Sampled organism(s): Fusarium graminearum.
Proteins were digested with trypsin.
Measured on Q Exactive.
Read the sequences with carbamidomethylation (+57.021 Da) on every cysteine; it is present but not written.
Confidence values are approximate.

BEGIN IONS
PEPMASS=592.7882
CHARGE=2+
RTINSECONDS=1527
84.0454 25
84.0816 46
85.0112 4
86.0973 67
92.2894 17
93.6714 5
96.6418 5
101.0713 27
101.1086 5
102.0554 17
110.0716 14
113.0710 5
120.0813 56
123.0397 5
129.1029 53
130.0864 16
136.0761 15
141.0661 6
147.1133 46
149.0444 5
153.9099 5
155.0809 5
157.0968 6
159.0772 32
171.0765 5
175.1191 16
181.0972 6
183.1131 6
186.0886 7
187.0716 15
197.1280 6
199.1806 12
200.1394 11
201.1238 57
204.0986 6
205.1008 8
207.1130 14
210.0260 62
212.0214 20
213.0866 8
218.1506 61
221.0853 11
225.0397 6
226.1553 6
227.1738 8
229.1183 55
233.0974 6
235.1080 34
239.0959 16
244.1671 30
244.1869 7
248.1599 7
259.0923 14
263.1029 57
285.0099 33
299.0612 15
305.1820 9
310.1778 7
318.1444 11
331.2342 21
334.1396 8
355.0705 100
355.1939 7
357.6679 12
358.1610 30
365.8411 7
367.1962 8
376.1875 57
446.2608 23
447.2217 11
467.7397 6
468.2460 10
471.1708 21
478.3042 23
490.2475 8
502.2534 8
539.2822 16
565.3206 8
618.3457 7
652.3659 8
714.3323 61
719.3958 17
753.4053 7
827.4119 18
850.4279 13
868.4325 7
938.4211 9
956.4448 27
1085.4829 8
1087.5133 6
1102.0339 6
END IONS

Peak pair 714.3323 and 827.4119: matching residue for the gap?
Peak-to-peak difference 113.0796; matches leucine or isoleucine (L/I), residue mass 113.0841.

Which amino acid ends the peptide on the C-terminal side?
Lysine, K.

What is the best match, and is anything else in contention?
VEELPDEEPK
Confidence: 99%

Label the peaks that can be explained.
84.0454 [imm(E-H2O)] | 84.0816 [imm(K-NH3)] | 86.0973 [imm(L/I)] | 101.1086 [imm(K)] | 102.0554 [imm(E)] | 129.1029 [y1-H2O] | 130.0864 [y1-NH3] | 147.1133 [y1] | 201.1238 [a2] | 226.1553 [y2-H2O] | 229.1183 [b2] | 244.1671 [y2] | 355.1939 [y3-H2O] | 357.6679 [y6^2] | 358.1610 [b3] | 471.1708 [PDEE internal] | 502.2534 [y4] | 714.3323 [y6] | 827.4119 [y7] | 956.4448 [y8] | 1085.4829 [y9]